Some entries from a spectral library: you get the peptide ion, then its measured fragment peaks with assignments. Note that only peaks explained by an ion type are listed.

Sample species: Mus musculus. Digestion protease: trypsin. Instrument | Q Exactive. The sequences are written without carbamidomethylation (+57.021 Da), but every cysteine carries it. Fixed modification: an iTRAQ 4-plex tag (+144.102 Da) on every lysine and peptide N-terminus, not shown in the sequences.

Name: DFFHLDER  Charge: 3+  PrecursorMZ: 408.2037
102.055:50 <Imm-E>, 110.071:999 <Imm-H>, 112.087:35 <Imm-R-NH3>, 120.081:288 <Imm-F>, 145.109:138 <cleaved tag>
158.092:104 <y1-NH3>, 175.119:426 <y1>, 201.123:26 <int LD-CO>, 217.082:48 <int DE-CO>, 223.155:40 <int HL-CO>
229.118:33 <int LD>, 245.077:41 <int DE>, 251.150:44 <int HL>, 260.136:381 <b1>, 286.151:47 <y2-H2O>
287.135:75 <y2-NH3>, 304.161:840 <y2>, 335.169:35 <y5++>, 346.170:25 <b4++>, 379.209:113 <a2>
402.164:33 <y3-NH3>, 419.188:154 <y3>, 526.278:289 <a3>, 532.272:175 <y4>, 554.273:216 <b3>
669.330:44 <y5>
Assignment confidence: very high, 99%

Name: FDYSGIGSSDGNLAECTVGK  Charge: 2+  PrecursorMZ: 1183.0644
133.043:24 <Imm-C(cam)>, 136.075:25 <Imm-Y>, 145.108:234 <cleaved tag>, 201.087:26 <int AE>, 251.102:21 <int YS>
262.085:35 <int CT>, 264.183:91 <a1>, 285.155:21 <int GNL>, 287.097:30 <int DGN>, 291.214:276 <y1>
292.178:167 <b1>, 347.120:21 <int GSSD>, 348.236:843 <y2>, 407.204:999 <b2>, 447.304:290 <y3>
530.344:27 <y4-H2O>, 542.273:271 <a3>, 548.353:212 <y4>, 570.269:248 <b3>, 629.305:74 <a4>
639.289:185 <b4-H2O>, 657.301:167 <b4>, 696.312:279 <b5-H2O>, 708.383:291 <y5>, 714.321:516 <b5>
799.411:121 <a6>, 819.418:76 <y6-H2O>, 827.406:145 <b6>, 837.426:165 <y6>, 884.428:78 <b7>
908.463:185 <y7>, 971.464:28 <b8>, 1021.542:61 <y8>, 1173.518:46 <b10>, 1192.610:79 <y10>
1307.639:21 <y11>, 1344.579:40 <b12>, 1538.716:32 <y14>
Assignment confidence: very high, 99%

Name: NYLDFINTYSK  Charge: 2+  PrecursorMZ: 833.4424
120.081:139 <Imm-F>, 136.076:113 <Imm-Y>, 145.109:339 <cleaved tag>, 259.152:154 <b1>, 291.214:999 <y1>
329.183:44 <int INT>, 376.187:33 <int LDF>, 378.247:169 <y2>, 394.221:37 <a2>, 422.217:97 <b2>
541.313:81 <y3>, 642.357:61 <y4>, 650.326:162 <b4>, 756.396:94 <y5>, 797.394:44 <b5>
869.488:28 <y6>, 1016.542:42 <y7>
Assignment confidence: very high, 99%

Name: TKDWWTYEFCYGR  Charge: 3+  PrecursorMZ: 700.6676
120.081:147 <Imm-F>, 133.043:69 <Imm-C(cam)>, 136.076:425 <Imm-Y>, 145.109:400 <cleaved tag>, 158.092:113 <y1-NH3>
159.092:484 <Imm-W>, 175.119:450 <y1>, 232.140:105 <y2>, 237.123:101 <int TY-CO>, 246.157:54 <b1>
265.118:85 <int TY>, 293.113:84 <int YE>, 308.106:68 <int FC>, 317.194:999 <b3++>, 378.177:86 <y3-NH3>
395.204:109 <y3>, 410.234:160 <b4++>, 503.274:58 <b5++>, 544.793:104 <b6-H2O++>, 555.234:129 <y4>
633.381:404 <b3>, 702.302:307 <y5>, 791.468:96 <a4>, 813.337:74 <y6-H2O>, 819.463:120 <b4>
831.346:253 <y6>, 994.408:269 <y7>, 1095.455:265 <y8>
Assignment confidence: very high, 99%